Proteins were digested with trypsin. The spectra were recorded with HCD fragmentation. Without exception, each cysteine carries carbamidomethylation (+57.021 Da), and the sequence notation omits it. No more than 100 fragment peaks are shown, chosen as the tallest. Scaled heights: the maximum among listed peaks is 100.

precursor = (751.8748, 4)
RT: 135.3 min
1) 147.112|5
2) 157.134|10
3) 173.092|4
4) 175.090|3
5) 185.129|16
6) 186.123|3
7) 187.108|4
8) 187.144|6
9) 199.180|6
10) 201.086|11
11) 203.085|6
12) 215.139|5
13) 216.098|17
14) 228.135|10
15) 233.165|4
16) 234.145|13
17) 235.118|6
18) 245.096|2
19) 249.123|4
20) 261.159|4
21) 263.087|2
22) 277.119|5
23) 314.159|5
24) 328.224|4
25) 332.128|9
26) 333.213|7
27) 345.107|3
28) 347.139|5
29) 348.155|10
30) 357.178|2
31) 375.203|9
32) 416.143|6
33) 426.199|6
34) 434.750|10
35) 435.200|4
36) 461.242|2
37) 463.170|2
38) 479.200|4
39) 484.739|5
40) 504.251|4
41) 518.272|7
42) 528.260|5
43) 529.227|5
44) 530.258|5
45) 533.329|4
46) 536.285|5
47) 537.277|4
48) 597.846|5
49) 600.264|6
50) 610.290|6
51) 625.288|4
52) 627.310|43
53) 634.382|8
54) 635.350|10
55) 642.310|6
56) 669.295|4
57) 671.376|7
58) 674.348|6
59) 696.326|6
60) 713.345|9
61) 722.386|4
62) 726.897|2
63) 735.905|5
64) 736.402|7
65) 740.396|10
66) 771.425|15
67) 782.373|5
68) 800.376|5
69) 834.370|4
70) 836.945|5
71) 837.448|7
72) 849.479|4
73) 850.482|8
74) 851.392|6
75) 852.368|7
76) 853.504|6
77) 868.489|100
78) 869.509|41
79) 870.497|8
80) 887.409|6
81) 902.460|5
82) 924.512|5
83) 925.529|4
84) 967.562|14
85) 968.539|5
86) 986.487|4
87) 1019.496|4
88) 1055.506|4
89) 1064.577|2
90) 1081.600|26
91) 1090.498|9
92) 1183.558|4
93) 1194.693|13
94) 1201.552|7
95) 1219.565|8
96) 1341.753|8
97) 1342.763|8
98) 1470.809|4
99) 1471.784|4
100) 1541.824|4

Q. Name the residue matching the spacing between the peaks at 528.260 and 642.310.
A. With a residue mass of 114.043, asparagine (N) matches the gap of 114.050.

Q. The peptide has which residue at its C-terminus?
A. K, that is, lysine.

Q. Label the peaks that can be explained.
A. [(147.11, "y1"), (157.13, "a2"), (173.09, "internal AE-CO"), (175.09, "internal MA-CO"), (185.13, "b2"), (187.11, "internal SV"), (201.09, "internal AE"), (203.09, "internal MA"), (216.10, "internal SQ"), (228.14, "internal LN"), (233.17, "internal FL-CO"), (234.15, "y2"), (235.12, "internal PH"), (249.12, "internal EF-CO"), (261.16, "internal FL"), (263.09, "internal MM"), (277.12, "internal EF"), (332.13, "internal MAE"), (333.21, "y3"), (345.11, "internal DDN"), (347.14, "internal SQM"), (348.16, "internal AEF"), (375.20, "internal FLN"), (416.14, "internal DDNA"), (434.75, "y8(2+)"), (461.24, "internal AEFL"), (463.17, "internal MMAE"), (528.26, "b5"), (533.33, "y5"), (536.29, "internal PHTTV"), (597.85, "y11(2+)"), (625.29, "b6-NH3"), (634.38, "y6"), (635.35, "internal PHTTVV"), (642.31, "b6"), (671.38, "y12(2+)"), (696.33, "b7-NH3"), (713.35, "b7"), (726.90, "y13-H2O(2+)"), (735.91, "y13(2+)"), (736.40, "y13(2+)+i"), (771.43, "y7"), (782.37, "b8-H2O"), (800.38, "b8"), (836.95, "y15(2+)"), (837.45, "y15(2+)+i"), (850.48, "y8-H2O"), (868.49, "y8"), (887.41, "b9"), (902.46, "y16(2+)"), (967.56, "y9"), (986.49, "b10"), (1055.51, "b11-H2O"), (1064.58, "y10-NH3"), (1081.60, "y10"), (1183.56, "b12-H2O"), (1194.69, "y11"), (1201.55, "b12"), (1341.75, "y12"), (1342.76, "y12+i"), (1470.81, "y13"), (1541.82, "y14")]

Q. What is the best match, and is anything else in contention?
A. LAIDDNASSVSQMMAEFLNVPHTTVVSK
Probability: 99%
Another precursor seems to contribute: TILICSAMEAEIALLPPEER (3+, m/z 752.73): b2 215.14, b3 328.22, y4 530.26, y5 627.31, y6 740.40, y8 924.51, b9 1019.50, b11 1219.57